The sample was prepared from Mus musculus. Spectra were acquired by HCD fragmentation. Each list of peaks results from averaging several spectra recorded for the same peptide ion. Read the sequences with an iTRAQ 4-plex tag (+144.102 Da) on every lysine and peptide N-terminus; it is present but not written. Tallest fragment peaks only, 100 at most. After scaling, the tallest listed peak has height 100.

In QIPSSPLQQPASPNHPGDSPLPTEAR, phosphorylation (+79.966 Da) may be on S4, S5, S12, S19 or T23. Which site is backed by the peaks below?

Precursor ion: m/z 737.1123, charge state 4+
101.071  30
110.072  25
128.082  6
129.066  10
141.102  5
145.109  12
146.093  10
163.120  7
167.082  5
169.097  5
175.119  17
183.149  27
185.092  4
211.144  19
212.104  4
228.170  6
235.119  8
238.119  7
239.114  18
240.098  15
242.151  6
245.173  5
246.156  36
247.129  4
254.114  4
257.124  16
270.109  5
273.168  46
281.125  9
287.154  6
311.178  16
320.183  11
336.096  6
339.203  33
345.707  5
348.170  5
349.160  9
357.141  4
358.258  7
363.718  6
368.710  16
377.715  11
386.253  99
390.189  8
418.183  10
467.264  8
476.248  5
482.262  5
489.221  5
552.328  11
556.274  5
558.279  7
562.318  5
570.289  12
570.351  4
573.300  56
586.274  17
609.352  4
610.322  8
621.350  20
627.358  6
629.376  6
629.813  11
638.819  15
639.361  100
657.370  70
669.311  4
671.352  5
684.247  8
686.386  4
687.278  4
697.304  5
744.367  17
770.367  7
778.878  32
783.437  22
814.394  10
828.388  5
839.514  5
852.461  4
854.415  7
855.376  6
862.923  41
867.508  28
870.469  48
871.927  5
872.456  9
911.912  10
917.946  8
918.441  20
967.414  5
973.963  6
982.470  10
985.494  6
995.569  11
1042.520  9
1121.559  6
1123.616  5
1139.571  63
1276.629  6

b5 at 657.370, b7 at 867.508 and b8 at 995.569: consistent with S12, not with S5. The assignment to S12 agrees with y12 2+ at 638.819, y14 2+ at 744.367 and y8 at 870.469, while the assignment to S19 does not. Checked against b5 at 657.370, b7 at 867.508 and b8 at 995.569: S12 fits, no fit for S4. The modified residue is S12: QIPSSPLQQPAS[Phospho]PNHPGDSPLPTEAR.

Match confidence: very high, 99%
Matched peaks: Q immonium = 101.071 | H immonium = 110.072 | int(PA-CO) = 141.102 | whole tag = 145.109 | int(PS-H2O) = 167.082 | int(PA) = 169.097 | y1 = 175.119 | int(IP-CO) = 183.149 | int(PS) = 185.092 | int(IP) = 211.144 | int(PN) = 212.104 | int(HP) = 235.119 | int(LQ) = 242.151 | a1 = 245.173 | y2 = 246.156 | int(QQ) = 257.124 | int(PGD) = 270.109 | b1 = 273.168 | y5 2+ = 287.154 | int(PAS[Phospho]) = 336.096 | int(PLQ) = 339.203 | int(PNH) = 349.160 | int(PGDS) = 357.141 | a2 = 358.258 | b2 = 386.253 | int(PLQQ) = 467.264 | y4 = 476.248 | int(PSSPL) = 482.262 | b4-H2O = 552.328 | y5-NH3 = 556.274 | y11 2+ = 570.289 | y5 = 573.300 | int(PSSPLQ) = 610.322 | a5 = 629.376 | y12-H2O 2+ = 629.813 | y12 2+ = 638.819 | b5-H2O = 639.361 | b5 = 657.370 | int(PAS[Phospho]PNH) = 684.247 | y6 = 686.386 | y14 2+ = 744.367 | y15-H3PO4 2+ = 778.878 | y7 = 783.437 | y16-H3PO4 2+ = 814.394 | a7 = 839.514 | y8-H2O = 852.461 | y17-H3PO4 2+ = 862.923 | b7 = 867.508 | y8 = 870.469 | y17 2+ = 911.912 | p 3+ = 982.470 | y9 = 985.494 | b8 = 995.569 | y10 = 1042.520 | y11-H2O = 1121.559 | b9 = 1123.616 | y11 = 1139.571 | y12 = 1276.629